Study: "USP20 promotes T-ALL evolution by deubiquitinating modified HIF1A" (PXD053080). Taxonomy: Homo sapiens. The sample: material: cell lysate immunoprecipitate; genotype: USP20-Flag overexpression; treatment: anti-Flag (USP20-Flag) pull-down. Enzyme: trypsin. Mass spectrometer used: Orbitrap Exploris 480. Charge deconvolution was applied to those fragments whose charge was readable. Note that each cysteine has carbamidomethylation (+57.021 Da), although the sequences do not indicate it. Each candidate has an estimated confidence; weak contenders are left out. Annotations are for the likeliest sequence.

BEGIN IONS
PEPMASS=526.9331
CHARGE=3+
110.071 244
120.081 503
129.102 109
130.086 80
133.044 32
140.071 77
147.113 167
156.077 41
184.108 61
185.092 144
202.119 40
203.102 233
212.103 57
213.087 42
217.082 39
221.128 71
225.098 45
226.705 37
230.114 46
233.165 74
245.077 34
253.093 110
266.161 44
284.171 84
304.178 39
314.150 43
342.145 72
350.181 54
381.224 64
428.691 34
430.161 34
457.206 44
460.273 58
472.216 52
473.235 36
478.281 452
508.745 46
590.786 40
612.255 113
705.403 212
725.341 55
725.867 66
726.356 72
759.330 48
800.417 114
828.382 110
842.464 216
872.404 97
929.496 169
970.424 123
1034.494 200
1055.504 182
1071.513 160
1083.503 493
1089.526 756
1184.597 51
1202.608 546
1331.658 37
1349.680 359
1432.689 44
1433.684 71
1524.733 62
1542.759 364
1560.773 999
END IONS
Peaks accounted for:
immonium H	110.071
immonium F	120.081
y(1)-H2O	129.102
y(1)-NH3	130.086
immonium C(cam)	133.044
y(1)	147.113
a(2)	202.119
b(2)-H2O	212.103
b(2)-NH3	213.087
int(SH)	225.098
b(2)	230.114
y(2)-H2O	266.161
y(2)	284.171
y(3)	381.224
b(7)-H2O^2	428.691
b(8)-H2O^2	457.206
b(4)-NH3	473.235
y(4)	478.281
b(11)-H2O^2	590.786
y(7)	705.403
y(13)^2	725.867
y(8)	842.464
y(9)	929.496
b(9)-H2O	970.424
y(10)-H2O	1071.513
b(10)-H2O	1083.503
y(10)	1089.526
y(11)-H2O	1184.597
y(11)	1202.608
y(12)-H2O	1331.658
y(12)	1349.680
b(13)	1432.689
b(13) isotope	1433.684
Putative IDs:
- QTFLCSHGGIPPHK | secure, 99%
Molecular formula: C70H107N21O19S
Backbone bonds with an ion: 11 of 13
Species: Homo sapiens
Residues whose order the peaks leave open: G8-I10